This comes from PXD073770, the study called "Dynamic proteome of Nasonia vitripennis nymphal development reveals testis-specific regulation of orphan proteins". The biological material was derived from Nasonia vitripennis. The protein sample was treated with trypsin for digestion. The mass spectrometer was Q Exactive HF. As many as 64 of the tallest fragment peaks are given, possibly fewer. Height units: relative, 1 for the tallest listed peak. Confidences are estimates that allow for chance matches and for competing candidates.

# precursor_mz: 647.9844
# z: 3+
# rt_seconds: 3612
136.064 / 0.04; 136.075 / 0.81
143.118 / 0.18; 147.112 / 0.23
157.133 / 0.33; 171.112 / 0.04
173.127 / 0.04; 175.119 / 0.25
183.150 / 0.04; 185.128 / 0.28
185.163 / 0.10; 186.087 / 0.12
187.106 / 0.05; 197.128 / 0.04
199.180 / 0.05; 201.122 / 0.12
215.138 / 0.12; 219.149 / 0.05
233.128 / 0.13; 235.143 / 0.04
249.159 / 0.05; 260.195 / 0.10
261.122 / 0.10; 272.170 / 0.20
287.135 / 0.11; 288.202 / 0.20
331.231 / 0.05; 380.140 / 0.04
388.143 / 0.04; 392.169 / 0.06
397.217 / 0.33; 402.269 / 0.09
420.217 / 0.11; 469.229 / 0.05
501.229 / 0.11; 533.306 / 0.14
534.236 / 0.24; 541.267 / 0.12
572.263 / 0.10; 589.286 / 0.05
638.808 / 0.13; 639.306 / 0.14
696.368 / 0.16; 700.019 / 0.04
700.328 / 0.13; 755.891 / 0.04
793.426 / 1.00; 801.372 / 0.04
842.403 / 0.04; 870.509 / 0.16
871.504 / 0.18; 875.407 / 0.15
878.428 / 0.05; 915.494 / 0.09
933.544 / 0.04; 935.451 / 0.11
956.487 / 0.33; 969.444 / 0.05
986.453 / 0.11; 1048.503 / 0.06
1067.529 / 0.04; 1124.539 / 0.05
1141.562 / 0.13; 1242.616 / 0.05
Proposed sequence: LAGGSDAQTGQYPYMAAIK [99%]
Modified residues: none
Mass error: +0.6 ppm
Explained intensity: 61%
Bond coverage: 13 of 18
Protein match: Peptidase S1 domain-containing protein (100114610, A0A7M7IQW6)
Protein positions: 27-45
Species: Nasonia vitripennis
Neutral mass: 1940.931 Da
Peak annotations: 147.112 = y1; 260.195 = y2; 331.231 = y3; 402.269 = y4; 533.306 = y5; 696.368 = y6; 793.426 = y7; 397.217 = y7 2+; 956.487 = y8; 1141.562 = y10; 1242.616 = y11; 185.128 = b2; 501.229 = b6; 572.263 = b7; 700.328 = b8; 801.372 = b9; 986.453 = b11; 1067.529 = y9-NH3; 1124.539 = y10-NH3; 157.133 = a2; 186.087 = internal-GQ; 233.128 = internal-YP-CO; 261.122 = internal-YP; 287.135 = internal-QTG; 534.236 = internal-PYMAA; 136.075 = imm. Y